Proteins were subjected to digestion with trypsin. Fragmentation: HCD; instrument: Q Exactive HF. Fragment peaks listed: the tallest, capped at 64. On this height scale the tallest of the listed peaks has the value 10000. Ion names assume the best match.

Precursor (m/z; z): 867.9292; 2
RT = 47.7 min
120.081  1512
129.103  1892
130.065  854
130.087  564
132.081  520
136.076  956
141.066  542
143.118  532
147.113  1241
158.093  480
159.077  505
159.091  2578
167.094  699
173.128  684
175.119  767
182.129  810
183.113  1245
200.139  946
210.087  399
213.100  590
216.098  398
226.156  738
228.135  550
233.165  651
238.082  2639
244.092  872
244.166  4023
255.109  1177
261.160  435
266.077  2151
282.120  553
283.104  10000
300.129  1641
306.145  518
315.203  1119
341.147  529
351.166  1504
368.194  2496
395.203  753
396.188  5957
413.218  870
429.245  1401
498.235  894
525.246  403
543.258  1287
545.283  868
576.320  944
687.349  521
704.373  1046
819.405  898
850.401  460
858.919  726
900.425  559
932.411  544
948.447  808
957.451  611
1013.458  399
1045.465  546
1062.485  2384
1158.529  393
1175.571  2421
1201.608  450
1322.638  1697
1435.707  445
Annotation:
  147.113 y1+ +K
  244.166 y2+ +P
  315.203 y3+ +A
  429.245 y4+ +N
  576.320 y5+ +F
  704.373 y6+ +Q
  819.405 y7+ +D
  948.447 y8+ +E
  1062.485 y9+ +N
  1175.571 y10+ +L
  1322.638 y11+ +F
  300.129 b2+ +[+57.0215]-QN
  413.218 b3+ +L
  129.103 y1-H2O+
  130.087 y1-NH3+
  226.156 y2-H2O+
  687.349 y6-NH3+
  1045.465 y9-NH3+
  282.120 b2-H2O+
  283.104 b2-NH3+
  395.203 b3-H2O+
  396.188 b3-NH3+
  543.258 b4-NH3+
  1013.458 b8-H2O+
  158.093 a1+
  858.919 prec-H2O++
  200.139 int. NL-CO
  216.098 int. NE-CO
  228.135 int. NL
  233.165 int. LF-CO
  244.092 int. NE
  261.160 int. LF
  120.081 imm. F
Peptide call: [+57.0215]-QNLFLNEDQFNAPK
Confidence: outside chance
Neutral mass: 1733.844 Da